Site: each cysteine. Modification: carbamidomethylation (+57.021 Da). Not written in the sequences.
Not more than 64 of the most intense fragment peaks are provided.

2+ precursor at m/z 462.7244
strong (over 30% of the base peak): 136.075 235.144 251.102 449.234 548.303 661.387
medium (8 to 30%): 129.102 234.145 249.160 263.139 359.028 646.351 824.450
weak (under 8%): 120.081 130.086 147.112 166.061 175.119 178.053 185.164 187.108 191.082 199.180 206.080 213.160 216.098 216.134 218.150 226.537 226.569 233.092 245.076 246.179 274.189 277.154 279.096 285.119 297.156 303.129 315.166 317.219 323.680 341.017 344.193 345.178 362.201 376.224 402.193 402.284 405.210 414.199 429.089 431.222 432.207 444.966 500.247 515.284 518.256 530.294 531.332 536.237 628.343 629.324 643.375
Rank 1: DYDEVRK - 75%
Measured neutral mass: 923.434 Da
Peaks accounted for:
- y1, 147.112
- y3, 402.284
- y5, 646.351
- y5(2+), 323.680
- y6(2+), 405.210
- b2, 279.096
- y1-H2O, 129.102
- y1-NH3, 130.086
- y5-H2O, 628.343
- y5-NH3, 629.324
- y5-NH3(2+), 315.166
- a2, 251.102
- internal DEVR, 500.247
- Imm-Y, 136.075

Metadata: The sample was obtained from Fervidobacterium changbaicum. Recorded for this sample: strain: CBS-1; genome: CP026721. enzyme=trypsin. Instrument of acquisition: Orbitrap Exploris 480.